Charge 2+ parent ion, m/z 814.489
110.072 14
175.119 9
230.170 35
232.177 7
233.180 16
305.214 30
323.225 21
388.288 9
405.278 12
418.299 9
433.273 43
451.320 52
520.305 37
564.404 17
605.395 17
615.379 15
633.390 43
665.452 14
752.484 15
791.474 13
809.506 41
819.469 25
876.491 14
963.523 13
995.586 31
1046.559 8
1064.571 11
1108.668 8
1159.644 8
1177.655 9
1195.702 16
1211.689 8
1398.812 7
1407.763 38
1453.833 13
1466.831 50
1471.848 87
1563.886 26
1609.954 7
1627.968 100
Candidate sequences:
1. [+304.2071]-QSLWGSTLK[+304.2071] [confident, 99%]
PTMs: a TMTpro tag on the N-terminus and a TMTpro tag on K9
Formula: C62[13C]14H124N14[15N]4O20
Share of listed intensity explained: 62%
Measured neutral mass: 1626.963 Da
Fragment assignments: 1627.968 precursor; 451.320 y1; 433.273 b1; 633.390 b3; 809.506 y5; 520.305 b2; 995.586 y6; 305.214 tag ion; 819.469 b4; 605.395 a3; 564.404 y2; 1195.702 y8; 615.379 b3-H2O; 752.484 y4; 665.452 y3; 876.491 b5; 791.474 a4; 963.523 b6; 405.278 a1; 1064.571 b7; 1177.655 b8; 1046.559 b7-H2O; 1159.644 b8-H2O; 1108.668 y7

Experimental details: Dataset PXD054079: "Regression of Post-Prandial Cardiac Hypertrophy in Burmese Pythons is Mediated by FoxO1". Material from Python bivittatus was analysed. Recorded for this sample: material: heart ventricle tissue; mixed: pooled feeding timepoints (TMT multiplex). Digest: trypsin. Acquisition instrument: Q Exactive HF-X. Multiply charged fragments may be listed at their singly charged m/z, since the data were charge-deconvoluted.